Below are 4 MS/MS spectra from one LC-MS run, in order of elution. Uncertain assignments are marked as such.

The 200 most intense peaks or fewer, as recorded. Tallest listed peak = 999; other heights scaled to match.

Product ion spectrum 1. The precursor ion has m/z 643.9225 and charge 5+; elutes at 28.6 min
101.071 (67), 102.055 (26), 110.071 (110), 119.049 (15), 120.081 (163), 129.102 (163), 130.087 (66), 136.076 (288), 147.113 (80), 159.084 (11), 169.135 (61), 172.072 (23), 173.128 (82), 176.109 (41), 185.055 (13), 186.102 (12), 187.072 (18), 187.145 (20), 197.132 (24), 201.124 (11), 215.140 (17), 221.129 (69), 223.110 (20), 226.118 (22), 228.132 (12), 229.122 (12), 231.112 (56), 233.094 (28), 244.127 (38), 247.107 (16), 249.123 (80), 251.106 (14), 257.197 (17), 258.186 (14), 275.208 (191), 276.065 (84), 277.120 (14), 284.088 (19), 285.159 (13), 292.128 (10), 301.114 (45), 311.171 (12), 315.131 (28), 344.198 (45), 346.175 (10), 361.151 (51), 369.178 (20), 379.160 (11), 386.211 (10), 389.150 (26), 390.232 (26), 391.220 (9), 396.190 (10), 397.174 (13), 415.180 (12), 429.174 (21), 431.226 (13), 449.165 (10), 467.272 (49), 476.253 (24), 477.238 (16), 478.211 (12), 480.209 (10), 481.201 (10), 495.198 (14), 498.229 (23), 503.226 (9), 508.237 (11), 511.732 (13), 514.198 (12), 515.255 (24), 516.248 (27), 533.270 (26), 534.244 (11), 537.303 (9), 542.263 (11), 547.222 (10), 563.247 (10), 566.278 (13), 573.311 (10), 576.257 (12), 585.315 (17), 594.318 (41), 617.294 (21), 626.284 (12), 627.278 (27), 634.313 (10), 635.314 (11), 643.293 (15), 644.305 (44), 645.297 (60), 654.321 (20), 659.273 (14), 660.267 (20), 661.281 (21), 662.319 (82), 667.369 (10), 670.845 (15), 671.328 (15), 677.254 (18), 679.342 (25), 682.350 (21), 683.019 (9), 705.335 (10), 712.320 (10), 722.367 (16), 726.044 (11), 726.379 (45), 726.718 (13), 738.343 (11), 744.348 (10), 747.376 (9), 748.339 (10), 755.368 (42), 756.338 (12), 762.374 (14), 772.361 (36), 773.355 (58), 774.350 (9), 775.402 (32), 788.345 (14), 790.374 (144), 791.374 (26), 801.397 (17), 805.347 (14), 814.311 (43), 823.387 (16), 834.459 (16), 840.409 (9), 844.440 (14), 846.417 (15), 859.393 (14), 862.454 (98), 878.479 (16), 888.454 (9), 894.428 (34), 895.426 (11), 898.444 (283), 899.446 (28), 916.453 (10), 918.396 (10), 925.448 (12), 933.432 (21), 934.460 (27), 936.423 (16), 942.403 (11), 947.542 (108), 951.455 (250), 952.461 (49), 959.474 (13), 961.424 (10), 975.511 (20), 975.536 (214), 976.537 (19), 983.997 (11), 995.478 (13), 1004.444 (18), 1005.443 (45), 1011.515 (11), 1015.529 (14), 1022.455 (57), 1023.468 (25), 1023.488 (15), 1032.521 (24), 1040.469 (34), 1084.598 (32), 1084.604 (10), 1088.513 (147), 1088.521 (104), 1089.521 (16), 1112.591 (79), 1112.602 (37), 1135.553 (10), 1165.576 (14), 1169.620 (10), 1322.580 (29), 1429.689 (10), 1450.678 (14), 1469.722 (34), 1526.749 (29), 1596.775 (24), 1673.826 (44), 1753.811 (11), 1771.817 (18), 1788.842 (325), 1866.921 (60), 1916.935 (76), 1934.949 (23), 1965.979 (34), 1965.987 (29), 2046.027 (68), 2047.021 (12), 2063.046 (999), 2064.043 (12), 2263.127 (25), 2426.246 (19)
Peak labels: y1 +K = 147.113; y2 +K = 275.208; y3 +D = 390.232; y4 +F = 537.303; y5 +G = 594.318; y8 +GNE = 894.428; y9 +G = 951.455; y10 +H = 1088.513; y15 = 1596.775; y17 +NR = 1866.921; y18 +V = 1965.987; y19 +P = 2063.046; y20³⁺ +L = 726.044; y22 +YS = 2426.246; b2 +FT = 249.123; b4 +LN = 476.253; b5 +G = 533.270; b6 +E = 662.319; b7 +Q = 790.374; b9 +YS = 1040.469; y1-H2O = 129.102; y1-NH3 = 130.087; y2-H2O = 257.197; y2-NH3 = 258.186; y9-H2O = 933.432; y17-NH3²⁺ = 925.448; y19-NH3 = 2046.027; b2-H2O = 231.112; b3-H2O = 344.198; b5-H2O = 515.255; b5-NH3 = 516.248; b7-H2O = 772.361; b7-NH3 = 773.355; b9-H2O = 1022.455; b10-H2O = 1135.553; b28-NH3²⁺ = 1526.749; a2 = 221.129; a7 = 762.374; internal NG = 172.072; internal SL-CO = 173.128; internal GE = 187.072; internal TL-CO = 187.145; internal SL = 201.124; internal TL = 215.140; internal QY = 292.128; internal NGE = 301.114; internal PVN = 311.171; internal GEQ = 315.131; internal QYS-H2O = 361.151; internal QYS = 379.160; internal PPNS = 396.190; internal NGEQ = 429.174; internal EGFD = 449.165; internal PVNR = 467.272; imm(Q) = 101.071; imm(E) = 102.055; imm(H) = 110.071; imm(F) = 120.081; imm(Y) = 136.076; b7 isotope = 791.374; y8 isotope = 895.426; y9 isotope = 952.461; y10 isotope = 1089.521; y19-NH3 isotope = 2047.021; y19 isotope = 2064.043
Likeliest peptide: FTLNGEQYSLPVNRPPNSLHGGNEGFDKK (0.99)
Formula: C142H215N41O45; Mass error: -1.1 ppm

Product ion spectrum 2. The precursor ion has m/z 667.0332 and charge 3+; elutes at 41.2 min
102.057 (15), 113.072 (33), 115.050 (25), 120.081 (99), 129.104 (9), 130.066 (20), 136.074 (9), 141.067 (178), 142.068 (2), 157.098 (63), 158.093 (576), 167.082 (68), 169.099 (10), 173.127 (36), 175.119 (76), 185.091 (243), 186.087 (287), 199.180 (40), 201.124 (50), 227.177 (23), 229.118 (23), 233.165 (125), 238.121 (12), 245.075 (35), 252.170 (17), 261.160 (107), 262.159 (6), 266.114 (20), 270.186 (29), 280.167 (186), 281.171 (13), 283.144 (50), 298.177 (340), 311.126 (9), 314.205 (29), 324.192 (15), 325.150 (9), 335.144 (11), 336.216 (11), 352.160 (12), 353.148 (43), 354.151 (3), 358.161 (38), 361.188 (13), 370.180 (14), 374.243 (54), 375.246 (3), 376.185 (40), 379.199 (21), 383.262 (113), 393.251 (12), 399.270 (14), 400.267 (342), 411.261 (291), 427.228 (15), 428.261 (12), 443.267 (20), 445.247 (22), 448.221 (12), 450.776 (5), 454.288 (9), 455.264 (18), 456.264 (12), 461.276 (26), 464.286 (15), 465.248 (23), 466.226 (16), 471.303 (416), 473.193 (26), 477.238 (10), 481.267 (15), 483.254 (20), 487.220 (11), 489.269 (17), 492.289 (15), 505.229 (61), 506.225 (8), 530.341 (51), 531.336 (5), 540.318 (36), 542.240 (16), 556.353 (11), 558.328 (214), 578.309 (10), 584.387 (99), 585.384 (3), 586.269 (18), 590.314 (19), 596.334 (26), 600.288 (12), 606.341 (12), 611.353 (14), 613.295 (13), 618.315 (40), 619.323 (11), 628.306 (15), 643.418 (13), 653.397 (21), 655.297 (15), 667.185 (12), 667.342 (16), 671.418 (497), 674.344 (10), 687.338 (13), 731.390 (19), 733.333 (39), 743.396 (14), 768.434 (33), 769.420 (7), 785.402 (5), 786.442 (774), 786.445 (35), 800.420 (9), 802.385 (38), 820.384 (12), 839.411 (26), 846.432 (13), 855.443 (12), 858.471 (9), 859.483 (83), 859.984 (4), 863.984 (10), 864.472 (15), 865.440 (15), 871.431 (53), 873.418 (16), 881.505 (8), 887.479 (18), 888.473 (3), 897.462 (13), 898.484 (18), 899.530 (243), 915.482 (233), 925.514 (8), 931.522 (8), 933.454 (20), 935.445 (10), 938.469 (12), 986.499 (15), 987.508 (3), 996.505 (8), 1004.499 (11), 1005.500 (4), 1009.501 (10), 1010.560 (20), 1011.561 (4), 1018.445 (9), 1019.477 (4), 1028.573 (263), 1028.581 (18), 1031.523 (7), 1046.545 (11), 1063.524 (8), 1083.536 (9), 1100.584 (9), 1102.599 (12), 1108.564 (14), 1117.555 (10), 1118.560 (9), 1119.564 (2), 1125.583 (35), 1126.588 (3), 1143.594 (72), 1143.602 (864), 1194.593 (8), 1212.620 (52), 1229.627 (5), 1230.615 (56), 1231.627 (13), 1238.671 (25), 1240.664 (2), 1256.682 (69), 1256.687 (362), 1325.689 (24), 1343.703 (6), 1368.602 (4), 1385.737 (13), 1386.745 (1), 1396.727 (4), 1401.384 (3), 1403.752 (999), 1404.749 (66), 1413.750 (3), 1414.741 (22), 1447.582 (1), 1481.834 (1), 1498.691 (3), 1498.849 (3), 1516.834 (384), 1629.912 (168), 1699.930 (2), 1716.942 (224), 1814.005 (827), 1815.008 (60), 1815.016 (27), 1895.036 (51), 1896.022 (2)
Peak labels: y1 +R = 175.119; y3 +PK = 400.267; y4 +A = 471.303; y5 +I = 584.387; y6 +S = 671.418; y6²⁺ = 336.216; y7 +D = 786.445; y8 +L = 899.530; y9 +E = 1028.573; y10 +D = 1143.602; y11 +I = 1256.682; y12 +F = 1403.752; y13 +I = 1516.834; y14 +I = 1629.912; y15 +S = 1716.942; y16 +P = 1814.005; b2 +NA = 186.087; b5 +PSI = 483.254; b6 +I = 596.334; y7-H2O = 768.434; y7-NH3 = 769.420; y9-H2O = 1010.560; y10-H2O = 1125.583; y11-H2O = 1238.671; y12-H2O = 1385.737; y15-NH3 = 1699.930; b3-NH3 = 266.114; b4-H2O = 352.160; b4-NH3 = 353.148; b5-H2O = 465.248; b5-NH3 = 466.226; b10-NH3 = 1083.536; a2 = 158.093; internal PS-CO = 157.098; internal PS-H2O = 167.082; internal SI-CO = 173.127; internal PS = 185.091; internal II-CO = 199.180; internal SI = 201.124; internal II = 227.177; internal ID = 229.118; internal IF-CO = 233.165; internal DE = 245.075; internal IF = 261.160; internal PSI-H2O = 280.167; internal PSI = 298.177; internal SII = 314.205; internal IDE = 358.161; internal IIF = 374.243; internal FID = 376.185; internal PSII = 411.261; internal SIIF = 461.276; internal IFID = 489.269; internal FIDE = 505.229; internal PSIIF = 558.328; imm(F) = 120.081; internal PSI-H2O isotope = 281.171; b4-NH3 isotope = 354.151; internal IIF isotope = 375.246; y9-H2O isotope = 1011.561; y10-H2O isotope = 1126.588; y12-H2O isotope = 1386.745; y12 isotope = 1404.749; y16 isotope = 1815.008; y16 isotope = 1815.016
Likeliest peptide: NAPSIIFIDELDSIAPKR (0.50); alternatively NAPSIIFIDEIDSIAPKR (0.50)
The sequence fits with Ile and with Leu.

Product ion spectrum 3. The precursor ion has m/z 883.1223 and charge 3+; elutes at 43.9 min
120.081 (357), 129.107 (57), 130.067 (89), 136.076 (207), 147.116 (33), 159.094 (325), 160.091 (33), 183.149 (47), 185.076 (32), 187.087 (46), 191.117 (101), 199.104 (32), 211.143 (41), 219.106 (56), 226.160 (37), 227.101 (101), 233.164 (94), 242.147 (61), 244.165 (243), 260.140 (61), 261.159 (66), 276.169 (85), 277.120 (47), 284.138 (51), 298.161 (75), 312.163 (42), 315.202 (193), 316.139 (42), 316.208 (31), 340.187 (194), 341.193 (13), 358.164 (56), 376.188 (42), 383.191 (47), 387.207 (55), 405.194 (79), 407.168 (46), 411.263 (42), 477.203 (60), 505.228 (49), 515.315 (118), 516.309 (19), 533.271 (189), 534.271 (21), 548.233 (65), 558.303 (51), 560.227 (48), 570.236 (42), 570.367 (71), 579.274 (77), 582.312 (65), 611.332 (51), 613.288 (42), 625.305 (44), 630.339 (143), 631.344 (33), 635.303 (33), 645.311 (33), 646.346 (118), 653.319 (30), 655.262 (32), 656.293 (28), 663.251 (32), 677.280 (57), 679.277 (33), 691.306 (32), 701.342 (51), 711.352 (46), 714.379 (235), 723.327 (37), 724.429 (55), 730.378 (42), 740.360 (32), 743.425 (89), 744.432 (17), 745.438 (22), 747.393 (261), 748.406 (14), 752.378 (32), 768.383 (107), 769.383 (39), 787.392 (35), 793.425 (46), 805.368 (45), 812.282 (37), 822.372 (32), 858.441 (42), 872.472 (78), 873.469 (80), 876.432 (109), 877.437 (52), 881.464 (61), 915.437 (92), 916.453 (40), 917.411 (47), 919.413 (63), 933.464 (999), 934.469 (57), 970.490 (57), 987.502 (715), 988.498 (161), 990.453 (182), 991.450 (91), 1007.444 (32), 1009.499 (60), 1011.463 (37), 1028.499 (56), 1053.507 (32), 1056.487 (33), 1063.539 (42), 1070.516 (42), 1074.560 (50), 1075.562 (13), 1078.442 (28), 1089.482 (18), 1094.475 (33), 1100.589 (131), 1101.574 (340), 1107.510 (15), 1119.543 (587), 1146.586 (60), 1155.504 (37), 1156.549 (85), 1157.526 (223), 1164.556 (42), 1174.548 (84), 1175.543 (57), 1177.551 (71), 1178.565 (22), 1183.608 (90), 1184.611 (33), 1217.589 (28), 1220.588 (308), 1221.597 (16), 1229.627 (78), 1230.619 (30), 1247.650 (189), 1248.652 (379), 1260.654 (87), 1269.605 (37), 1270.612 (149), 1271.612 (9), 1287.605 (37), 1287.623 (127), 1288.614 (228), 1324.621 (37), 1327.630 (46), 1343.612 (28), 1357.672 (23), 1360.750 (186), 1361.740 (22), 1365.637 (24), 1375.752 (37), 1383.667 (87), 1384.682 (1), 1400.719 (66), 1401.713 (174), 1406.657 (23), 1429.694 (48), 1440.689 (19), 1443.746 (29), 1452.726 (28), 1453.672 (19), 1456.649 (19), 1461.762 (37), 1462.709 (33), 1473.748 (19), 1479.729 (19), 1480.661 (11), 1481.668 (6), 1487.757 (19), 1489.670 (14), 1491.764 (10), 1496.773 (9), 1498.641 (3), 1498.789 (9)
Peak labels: y1 +K = 147.116; y2 +P = 244.165; y3 +A = 315.202; y5 +SI = 515.315; y6 +D = 630.339; y7 +L = 743.425; y8 +E = 872.472; y9 +D = 987.502; y10 +I = 1100.589; y11 +F = 1247.650; y12 +I = 1360.750; b4 = 477.203; b5 +A = 548.233; b6 +E = 677.280; b7 +K = 805.368; b8 +N = 919.413; b9 +A = 990.453; b11 +PS = 1174.548; b12 +I = 1287.623; b13 +I = 1400.719; b18²⁺ = 1009.499; y4-NH3 = 411.263; y9-NH3 = 970.490; y11-H2O = 1229.627; b11-H2O = 1156.549; b11-NH3 = 1157.526; b12-H2O = 1269.605; b12-NH3 = 1270.612; b12-H2O²⁺ = 635.303; b13-NH3 = 1383.667; a2 = 191.117; internal FID = 376.188; internal FIDE = 505.228; imm(F) = 120.081; y3 isotope = 316.208; y6 isotope = 631.344; y7 isotope = 744.432; y8 isotope = 873.469; y9 isotope = 988.498; b9 isotope = 991.450; b11 isotope = 1175.543; b12-NH3 isotope = 1271.612
Likeliest peptide: AFEEAEKNAPSIIFIDELDSIAPK (0.50); alternatively AFEEAEKNAPSIIFIDEIDSIAPK (0.50)
The sequence fits with Ile and with Leu.

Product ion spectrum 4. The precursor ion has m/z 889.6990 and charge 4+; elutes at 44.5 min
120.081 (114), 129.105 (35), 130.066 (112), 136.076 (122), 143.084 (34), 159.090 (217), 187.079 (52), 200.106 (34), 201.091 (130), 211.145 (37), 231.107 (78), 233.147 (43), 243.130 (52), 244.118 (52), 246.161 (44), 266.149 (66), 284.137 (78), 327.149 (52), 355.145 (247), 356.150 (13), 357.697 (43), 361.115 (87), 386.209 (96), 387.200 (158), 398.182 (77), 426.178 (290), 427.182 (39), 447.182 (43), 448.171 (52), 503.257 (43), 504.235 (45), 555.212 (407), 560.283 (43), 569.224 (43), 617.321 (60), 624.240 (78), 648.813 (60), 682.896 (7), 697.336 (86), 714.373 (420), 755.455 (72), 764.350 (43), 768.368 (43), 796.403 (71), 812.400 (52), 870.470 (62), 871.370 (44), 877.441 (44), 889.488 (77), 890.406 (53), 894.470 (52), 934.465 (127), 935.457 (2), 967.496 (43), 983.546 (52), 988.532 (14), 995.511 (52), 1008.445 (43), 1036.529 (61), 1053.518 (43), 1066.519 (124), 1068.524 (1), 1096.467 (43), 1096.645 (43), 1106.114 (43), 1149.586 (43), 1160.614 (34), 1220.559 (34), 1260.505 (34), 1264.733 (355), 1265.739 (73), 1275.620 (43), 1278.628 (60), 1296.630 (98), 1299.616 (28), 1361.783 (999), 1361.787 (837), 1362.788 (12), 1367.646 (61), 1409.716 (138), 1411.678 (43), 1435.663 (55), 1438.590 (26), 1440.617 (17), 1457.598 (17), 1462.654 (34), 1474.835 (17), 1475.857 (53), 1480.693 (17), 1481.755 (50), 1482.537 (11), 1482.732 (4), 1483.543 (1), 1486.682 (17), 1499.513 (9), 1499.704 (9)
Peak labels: y4 = 386.209; y7 +QLK = 755.455; y8 +D = 870.470; y9 +I = 983.546; y10 +L = 1096.645; y12 +PA = 1264.733; y13 +P = 1361.787; y22²⁺ = 1106.114; b3 +[-17.0265]-QGW = 355.145; b4 +A = 426.178; b5 +E = 555.212; a3 = 327.149; a4 = 398.182; internal PPA = 266.149; internal AEC[+57.0215] = 361.115; imm(Y) = 136.076; imm(W) = 159.090; b3 isotope = 356.150; b4 isotope = 427.182; y12 isotope = 1265.739; y13 isotope = 1362.788
Likeliest peptide: [-17.0265]-QGWAEC[+57.0215]APYDAIHVGAAATEIPPALIDQLKPGGR (0.90)
Formula: C159H243N43O48S; Mass error: +1.5 ppm; Protein match: protein-L-isoaspartate(D-aspartate) O-methyltransferase (E6C27_scaffold274G00890, A0A5A7UUH3)

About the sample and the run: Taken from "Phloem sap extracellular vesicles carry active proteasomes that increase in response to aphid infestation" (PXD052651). Biological source: Cucumis melo var. momordica. Experimental condition: material: phloem sap extracellular vesicles. Proteins were digested with trypsin. MS instrument: TripleTOF 5600.